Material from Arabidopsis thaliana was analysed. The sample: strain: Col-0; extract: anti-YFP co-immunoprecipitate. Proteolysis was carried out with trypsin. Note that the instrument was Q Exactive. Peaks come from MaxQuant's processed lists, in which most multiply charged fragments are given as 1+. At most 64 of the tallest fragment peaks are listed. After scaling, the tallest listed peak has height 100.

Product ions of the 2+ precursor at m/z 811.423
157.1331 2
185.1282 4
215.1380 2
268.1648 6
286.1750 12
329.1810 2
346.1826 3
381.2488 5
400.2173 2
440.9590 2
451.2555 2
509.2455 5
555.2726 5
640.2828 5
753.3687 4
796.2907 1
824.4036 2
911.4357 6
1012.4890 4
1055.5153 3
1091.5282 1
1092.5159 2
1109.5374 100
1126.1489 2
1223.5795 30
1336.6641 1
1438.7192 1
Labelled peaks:
346.1826  y_3 +GNR
509.2455  y_4 +Y
640.2828  y_5 +M
753.3687  y_6 +I
824.4036  y_7 +A
911.4357  y_8 +S
1012.4890  y_9 +T
1109.5374  y_10 +P
555.2726  y_10++
1223.5795  y_11 +N
1336.6641  y_12 +L
185.1282  b_2 +AI
286.1750  b_3 +T
1091.5282  y_10-H2O
1092.5159  y_10-NH3
268.1648  b_3-H2O
381.2488  b_4-H2O
157.1331  a_2
215.1380  internal-IT
329.1810  internal-TLN
First choice: AITLNPTSAIMYGNR
Assignment confidence: 99%
Mods: none; Calculated mass: 1620.8294 Da; Share of listed intensity explained: 94%; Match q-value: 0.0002; Neutral mass: 1620.831 Da; Residues the ladder does not order: A1-I2, G13-R15